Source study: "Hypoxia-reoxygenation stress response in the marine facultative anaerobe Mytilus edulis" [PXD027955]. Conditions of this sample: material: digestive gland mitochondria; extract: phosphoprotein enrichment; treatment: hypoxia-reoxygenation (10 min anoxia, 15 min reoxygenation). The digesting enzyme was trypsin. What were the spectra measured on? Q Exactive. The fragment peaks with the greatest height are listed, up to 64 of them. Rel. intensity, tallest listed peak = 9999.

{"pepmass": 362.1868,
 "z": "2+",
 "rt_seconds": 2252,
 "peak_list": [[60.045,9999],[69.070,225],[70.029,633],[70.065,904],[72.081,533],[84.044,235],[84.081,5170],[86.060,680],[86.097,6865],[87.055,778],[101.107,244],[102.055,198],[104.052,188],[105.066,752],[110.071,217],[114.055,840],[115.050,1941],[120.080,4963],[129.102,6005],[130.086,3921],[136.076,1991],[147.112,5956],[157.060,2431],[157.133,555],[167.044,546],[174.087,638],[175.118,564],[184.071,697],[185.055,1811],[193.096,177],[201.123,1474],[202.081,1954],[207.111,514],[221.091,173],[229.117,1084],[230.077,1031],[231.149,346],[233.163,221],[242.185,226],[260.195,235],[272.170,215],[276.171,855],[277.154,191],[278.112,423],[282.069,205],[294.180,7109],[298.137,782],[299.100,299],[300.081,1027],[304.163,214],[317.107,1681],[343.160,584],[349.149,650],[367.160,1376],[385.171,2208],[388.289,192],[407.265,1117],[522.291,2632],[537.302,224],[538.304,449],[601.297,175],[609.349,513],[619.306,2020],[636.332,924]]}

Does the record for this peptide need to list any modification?
Negative.

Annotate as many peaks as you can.
y1 +K (147.11) | y2 +L (260.20) | y3 +F (407.27) | y4 +D (522.29) | b2 +GG (115.05) | b3 +S (202.08) | b4 +D (317.11) | y1-H2O (129.10) | y1-NH3 (130.09) | y2-H2O (242.19) | b3-H2O (184.07) | b4-H2O (299.10) | a2 (87.06) | a3 (174.09) | imm S (60.05) | imm K-NH3 (84.08) | imm L/I (86.10) | imm K (101.11) | imm F (120.08)

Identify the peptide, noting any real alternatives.
GGSDFLK, 98%

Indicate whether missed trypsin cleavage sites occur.
None present.